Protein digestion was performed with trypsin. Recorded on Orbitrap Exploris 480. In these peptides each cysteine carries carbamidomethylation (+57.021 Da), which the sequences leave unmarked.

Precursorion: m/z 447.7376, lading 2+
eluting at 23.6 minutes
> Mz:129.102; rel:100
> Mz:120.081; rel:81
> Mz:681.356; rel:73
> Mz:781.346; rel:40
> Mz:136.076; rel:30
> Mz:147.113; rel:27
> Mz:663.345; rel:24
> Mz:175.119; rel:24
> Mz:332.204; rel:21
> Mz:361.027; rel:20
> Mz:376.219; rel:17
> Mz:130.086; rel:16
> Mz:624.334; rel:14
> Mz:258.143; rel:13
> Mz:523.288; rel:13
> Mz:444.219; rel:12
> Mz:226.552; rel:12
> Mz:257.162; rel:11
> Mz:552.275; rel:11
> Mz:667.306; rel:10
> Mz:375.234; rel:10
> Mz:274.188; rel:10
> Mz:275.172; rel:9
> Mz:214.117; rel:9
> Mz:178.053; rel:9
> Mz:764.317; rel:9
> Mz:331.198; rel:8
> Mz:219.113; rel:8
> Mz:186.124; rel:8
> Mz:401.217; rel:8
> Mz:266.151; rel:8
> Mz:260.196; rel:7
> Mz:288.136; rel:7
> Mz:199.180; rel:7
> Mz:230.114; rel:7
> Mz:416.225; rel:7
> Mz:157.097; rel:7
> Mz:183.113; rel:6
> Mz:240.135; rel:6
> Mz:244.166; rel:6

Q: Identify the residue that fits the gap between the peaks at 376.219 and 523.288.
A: Subtraction gives 147.069, which matches the residue mass of phenylalanine (F) (147.068).

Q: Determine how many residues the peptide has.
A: Number of residues: 9.

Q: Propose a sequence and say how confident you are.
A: GGVGTFTQK
Confidence: 99%

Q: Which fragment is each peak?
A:
| m/z | ion |
|---|---|
| 120.081 | immonium F |
| 129.102 | y1-H2O |
| 130.086 | y1-NH3 |
| 147.113 | y1 |
| 157.097 | int. GV |
| 186.124 | a3 |
| 214.117 | b3 |
| 230.114 | int. TQ |
| 257.162 | y2-H2O |
| 258.143 | y2-NH3 |
| 275.172 | y2 |
| 376.219 | y3 |
| 523.288 | y4 |
| 624.334 | y5 |
| 663.345 | y6-H2O |
| 681.356 | y6 |